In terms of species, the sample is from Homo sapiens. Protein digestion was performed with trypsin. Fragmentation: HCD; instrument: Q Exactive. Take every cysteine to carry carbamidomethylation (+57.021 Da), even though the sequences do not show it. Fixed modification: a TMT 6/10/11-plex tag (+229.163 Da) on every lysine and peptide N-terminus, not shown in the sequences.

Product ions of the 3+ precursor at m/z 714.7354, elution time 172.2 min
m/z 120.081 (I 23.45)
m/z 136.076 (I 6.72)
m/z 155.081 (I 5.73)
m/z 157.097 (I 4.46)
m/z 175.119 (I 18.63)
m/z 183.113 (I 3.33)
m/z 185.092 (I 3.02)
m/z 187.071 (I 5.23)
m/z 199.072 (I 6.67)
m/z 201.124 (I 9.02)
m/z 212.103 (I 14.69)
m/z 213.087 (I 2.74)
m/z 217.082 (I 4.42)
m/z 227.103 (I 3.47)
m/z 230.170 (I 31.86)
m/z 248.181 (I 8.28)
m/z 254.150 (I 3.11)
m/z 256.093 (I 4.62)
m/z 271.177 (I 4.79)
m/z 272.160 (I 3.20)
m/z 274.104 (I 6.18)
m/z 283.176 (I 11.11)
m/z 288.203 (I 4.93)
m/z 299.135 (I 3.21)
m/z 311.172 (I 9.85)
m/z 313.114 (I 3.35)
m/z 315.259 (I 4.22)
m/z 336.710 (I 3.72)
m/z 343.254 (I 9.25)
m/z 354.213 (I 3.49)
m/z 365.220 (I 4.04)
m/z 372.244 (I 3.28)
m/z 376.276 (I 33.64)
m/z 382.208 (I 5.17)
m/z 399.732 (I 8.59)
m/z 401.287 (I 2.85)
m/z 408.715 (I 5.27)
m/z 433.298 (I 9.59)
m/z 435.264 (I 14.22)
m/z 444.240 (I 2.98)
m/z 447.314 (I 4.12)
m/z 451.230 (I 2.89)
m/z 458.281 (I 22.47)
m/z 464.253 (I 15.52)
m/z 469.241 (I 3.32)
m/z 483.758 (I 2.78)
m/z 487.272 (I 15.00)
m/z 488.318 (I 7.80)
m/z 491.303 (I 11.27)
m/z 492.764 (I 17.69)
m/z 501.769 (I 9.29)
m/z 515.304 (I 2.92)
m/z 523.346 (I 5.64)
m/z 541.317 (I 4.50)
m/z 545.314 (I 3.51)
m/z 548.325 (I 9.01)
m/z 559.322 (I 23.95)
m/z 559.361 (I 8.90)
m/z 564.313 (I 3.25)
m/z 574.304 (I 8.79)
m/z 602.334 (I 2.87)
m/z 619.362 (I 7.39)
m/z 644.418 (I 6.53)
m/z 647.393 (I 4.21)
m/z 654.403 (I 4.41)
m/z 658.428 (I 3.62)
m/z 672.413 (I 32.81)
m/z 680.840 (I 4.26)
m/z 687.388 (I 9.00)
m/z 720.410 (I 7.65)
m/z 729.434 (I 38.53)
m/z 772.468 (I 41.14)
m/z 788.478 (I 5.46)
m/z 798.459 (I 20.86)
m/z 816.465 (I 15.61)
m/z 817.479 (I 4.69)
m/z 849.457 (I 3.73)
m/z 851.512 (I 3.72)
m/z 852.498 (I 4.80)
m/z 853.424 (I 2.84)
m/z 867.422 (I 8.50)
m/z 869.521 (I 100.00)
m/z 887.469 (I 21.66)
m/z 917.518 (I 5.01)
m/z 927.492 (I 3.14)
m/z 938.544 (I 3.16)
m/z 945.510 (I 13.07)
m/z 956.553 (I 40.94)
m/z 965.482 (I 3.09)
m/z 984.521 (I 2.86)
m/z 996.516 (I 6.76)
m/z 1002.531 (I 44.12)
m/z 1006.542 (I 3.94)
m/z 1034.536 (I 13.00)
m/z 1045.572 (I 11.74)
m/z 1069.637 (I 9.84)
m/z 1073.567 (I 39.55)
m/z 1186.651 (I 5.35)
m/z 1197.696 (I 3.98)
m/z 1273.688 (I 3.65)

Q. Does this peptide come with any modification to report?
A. Nope.

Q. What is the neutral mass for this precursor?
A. 2141.184 Da; that is (m/z − 1.00728) times 3.

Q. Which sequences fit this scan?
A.
1. LDTLGSEGALSPGGVASLLR	0.99

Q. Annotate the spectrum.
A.
155.081: internal PG
157.097: internal GV
175.119: y1
183.113: internal LS-H2O
185.092: internal SP
187.071: internal EG
199.072: internal DT-H2O
201.124: internal LS
212.103: internal PGG
217.082: internal DT
230.170: intact tag
254.150: internal TLG-H2O
256.093: internal GSE-H2O
271.177: y2-NH3
272.160: internal TLG
274.104: internal GSE
288.203: y2
299.135: internal SPGG
311.172: internal PGGV
315.259: a1
343.254: b1
382.208: internal PGGVA
401.287: y3
435.264: y9++
458.281: b2
469.241: internal PGGVAS
488.318: y4
541.317: b3-H2O
559.361: y5
644.418: a4
654.403: b4-H2O
658.428: y6
672.413: b4
729.434: b5
772.468: y8
798.459: b6-H2O
816.465: b6
851.512: y9-H2O
852.498: y9-NH3
869.521: y9
917.518: a7
927.492: b7-H2O
938.544: y10-H2O
945.510: b7
956.553: y10
984.521: b8-H2O
1002.531: b8
1045.572: a9
1069.637: y11
1073.567: b9
1186.651: b10
1197.696: y13
1273.688: b11

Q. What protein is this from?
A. Complement C4-A (C4A, P0C0L4), residues 986 to 1005 (other genes whose proteins hold it: 1).

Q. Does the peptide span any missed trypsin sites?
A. None present.

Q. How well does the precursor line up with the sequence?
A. The calculated m/z is 714.7371, so the error is -2.4 ppm.

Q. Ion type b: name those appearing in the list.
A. b1, b2, b4, b5, b6, b7, b8, b9, b10 and b11.